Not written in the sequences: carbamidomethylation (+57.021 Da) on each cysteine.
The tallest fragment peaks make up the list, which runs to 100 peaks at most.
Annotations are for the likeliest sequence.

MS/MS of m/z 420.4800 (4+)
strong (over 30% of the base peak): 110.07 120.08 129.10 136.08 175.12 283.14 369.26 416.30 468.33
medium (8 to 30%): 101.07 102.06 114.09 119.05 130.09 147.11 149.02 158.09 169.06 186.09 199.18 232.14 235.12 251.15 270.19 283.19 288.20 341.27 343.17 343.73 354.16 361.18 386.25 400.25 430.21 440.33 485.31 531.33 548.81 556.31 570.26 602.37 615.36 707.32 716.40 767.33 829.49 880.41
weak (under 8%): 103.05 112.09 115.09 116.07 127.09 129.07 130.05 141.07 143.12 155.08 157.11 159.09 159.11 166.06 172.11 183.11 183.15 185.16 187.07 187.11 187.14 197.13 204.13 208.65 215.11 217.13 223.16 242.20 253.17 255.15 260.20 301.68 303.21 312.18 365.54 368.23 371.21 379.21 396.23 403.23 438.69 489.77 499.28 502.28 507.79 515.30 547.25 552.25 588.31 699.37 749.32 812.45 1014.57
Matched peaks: 175.12 y1, 232.14 y2, 361.18 y3, 547.25 y5, 767.33 y7, 880.41 y8, 270.19 b2, 369.26 b3, 468.33 b4, 283.19 b5^2, 400.25 b7^2, 485.31 b9^2, 157.11 y1-H2O, 158.09 y1-NH3, 215.11 y2-NH3, 343.17 y3-H2O, 749.32 y7-H2O, 253.17 b2-NH3, 127.09 b2-NH3^2, 242.20 a2, 341.27 a3, 440.33 a4, 102.06 imm. E, 110.07 imm. H, 112.09 imm. R-NH3, 136.08 imm. Y
Assignment: RIVVPPHLGYGEEGR (0.99)
Mods: none; Theoretical neutral mass: 1677.8951 Da; Precursor neutral mass: 1677.891 Da; Order not fixed by the main ion series: R1-I2, P6-H7, G11-E12

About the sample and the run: Source organism: Homo sapiens. Recorded for this sample: material: primary fibroblasts; treatment: interleukin 1-beta; extract: cytoplasmic fraction; method: Q Exactive, data-dependent, label-free. The protein sample was treated with trypsin for digestion. The experiment used HCD for fragmentation.